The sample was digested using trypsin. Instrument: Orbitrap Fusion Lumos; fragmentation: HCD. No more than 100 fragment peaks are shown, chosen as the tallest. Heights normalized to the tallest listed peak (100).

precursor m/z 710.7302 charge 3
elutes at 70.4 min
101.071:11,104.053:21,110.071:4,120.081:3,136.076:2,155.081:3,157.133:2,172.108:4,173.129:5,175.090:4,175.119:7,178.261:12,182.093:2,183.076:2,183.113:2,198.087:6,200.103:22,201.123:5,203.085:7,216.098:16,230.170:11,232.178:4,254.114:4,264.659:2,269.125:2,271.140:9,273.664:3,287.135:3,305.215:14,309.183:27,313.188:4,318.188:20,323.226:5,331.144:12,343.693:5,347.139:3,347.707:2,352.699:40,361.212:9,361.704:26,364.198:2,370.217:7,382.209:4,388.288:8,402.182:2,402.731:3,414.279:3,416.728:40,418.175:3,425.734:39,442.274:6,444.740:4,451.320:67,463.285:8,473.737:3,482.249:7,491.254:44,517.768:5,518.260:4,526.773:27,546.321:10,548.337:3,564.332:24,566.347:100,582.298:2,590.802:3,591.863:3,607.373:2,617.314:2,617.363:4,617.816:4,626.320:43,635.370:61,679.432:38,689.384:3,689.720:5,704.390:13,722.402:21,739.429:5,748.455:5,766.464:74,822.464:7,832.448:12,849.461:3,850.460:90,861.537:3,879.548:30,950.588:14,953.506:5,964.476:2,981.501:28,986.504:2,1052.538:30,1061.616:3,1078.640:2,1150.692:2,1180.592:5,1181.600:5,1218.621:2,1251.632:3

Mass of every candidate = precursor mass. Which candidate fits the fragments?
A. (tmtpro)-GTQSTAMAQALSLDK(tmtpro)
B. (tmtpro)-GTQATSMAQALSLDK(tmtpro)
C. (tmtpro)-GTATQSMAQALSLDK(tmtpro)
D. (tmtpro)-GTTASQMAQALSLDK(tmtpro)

D, (tmtpro)-GTTASQMAQALSLDK(tmtpro).

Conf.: 0.99
Annotated peaks:
101.07	imm. Q
104.05	imm. M
172.11	int(AQ-28)
173.13	int(LS-28)
175.09	int(MA-28)
183.11	int(LS-18)
198.09	int(SQ-18)
200.10	int(AQ)
201.12	int(LS)
203.09	int(MA)
216.10	int(SQ)
269.13	int(ASQ-18)
271.14	int(AQA)
287.14	int(ASQ)
305.22	whole tag
313.19	int(QAL)
331.14	int(QMA)
347.14	int(SQM)
402.18	int(MAQA)
418.18	int(ASQM)
451.32	y1
463.29	b2
546.32	b3-18
548.34	y2-18
564.33	b3
566.35	y2
607.37	a4
617.36	b4-18
635.37	b4
679.43	y3
704.39	b5-18
722.40	b5
748.46	y4-18
766.46	y4
822.46	a6
832.45	b6-18
850.46	b6
861.54	y5-18
879.55	y5
950.59	y6
953.51	a7
964.48	b7-17
981.50	b7
1052.54	b8
1061.62	y7-17
1078.64	y7
1180.59	b9
1181.60	b9 isotope
1251.63	b10